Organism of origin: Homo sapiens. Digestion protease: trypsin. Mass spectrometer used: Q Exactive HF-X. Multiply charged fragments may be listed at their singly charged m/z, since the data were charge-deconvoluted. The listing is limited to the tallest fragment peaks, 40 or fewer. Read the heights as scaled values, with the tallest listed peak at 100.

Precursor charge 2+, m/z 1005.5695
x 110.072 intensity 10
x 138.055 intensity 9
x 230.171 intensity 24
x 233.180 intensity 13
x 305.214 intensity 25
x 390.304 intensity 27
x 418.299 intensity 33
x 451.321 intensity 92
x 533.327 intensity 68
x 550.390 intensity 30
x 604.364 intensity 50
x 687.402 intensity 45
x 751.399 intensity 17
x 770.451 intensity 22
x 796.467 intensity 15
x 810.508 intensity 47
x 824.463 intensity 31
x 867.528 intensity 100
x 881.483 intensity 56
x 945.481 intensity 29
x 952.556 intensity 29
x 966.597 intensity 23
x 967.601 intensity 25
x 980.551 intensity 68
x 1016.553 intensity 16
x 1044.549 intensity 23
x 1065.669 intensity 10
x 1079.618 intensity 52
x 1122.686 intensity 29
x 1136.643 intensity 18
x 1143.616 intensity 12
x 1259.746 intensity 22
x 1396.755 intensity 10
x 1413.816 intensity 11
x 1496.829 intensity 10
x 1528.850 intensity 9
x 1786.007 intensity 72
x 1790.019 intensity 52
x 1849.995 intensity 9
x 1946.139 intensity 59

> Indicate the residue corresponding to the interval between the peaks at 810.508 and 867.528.
The distance between the peaks is 57.020, which fits the residue mass of glycine (G), 57.021.

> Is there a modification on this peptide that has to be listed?
Yep: a TMTpro tag on the N-terminus, oxidation on M4 and a TMTpro tag on K13.

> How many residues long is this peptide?
13 residues.

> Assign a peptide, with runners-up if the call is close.
[TMTpro]-IDAM[Oxidation]HGVVGPYVK[TMTpro] (0.99)

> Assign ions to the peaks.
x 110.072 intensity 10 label imm. H
x 138.055 intensity 9 label n/a
x 230.171 intensity 24 label n/a
x 233.180 intensity 13 label n/a
x 305.214 intensity 25 label cleaved tag
x 390.304 intensity 27 label a1
x 418.299 intensity 33 label b1
x 451.321 intensity 92 label y1
x 533.327 intensity 68 label b2
x 550.390 intensity 30 label y2
x 604.364 intensity 50 label b3
x 687.402 intensity 45 label b4-CH4SO
x 751.399 intensity 17 label b4
x 770.451 intensity 22 label n/a
x 796.467 intensity 15 label n/a
x 810.508 intensity 47 label y4
x 824.463 intensity 31 label b5-CH4SO
x 867.528 intensity 100 label y5
x 881.483 intensity 56 label b6-CH4SO
x 945.481 intensity 29 label b6
x 952.556 intensity 29 label n/a
x 966.597 intensity 23 label y6
x 967.601 intensity 25 label y6 13C
x 980.551 intensity 68 label b7-CH4SO
x 1016.553 intensity 16 label a7
x 1044.549 intensity 23 label b7
x 1065.669 intensity 10 label y7
x 1079.618 intensity 52 label b8-CH4SO
x 1122.686 intensity 29 label y8
x 1136.643 intensity 18 label b9-CH4SO
x 1143.616 intensity 12 label b8
x 1259.746 intensity 22 label y9
x 1396.755 intensity 10 label b11-CH4SO
x 1413.816 intensity 11 label y11-CH4SO
x 1496.829 intensity 10 label n/a
x 1528.850 intensity 9 label y12-CH4SO
x 1786.007 intensity 72 label n/a
x 1790.019 intensity 52 label n/a
x 1849.995 intensity 9 label n/a
x 1946.139 intensity 59 label n/a

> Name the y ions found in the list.
y1, y2, y4, y5, y6, y7, y8 and y9.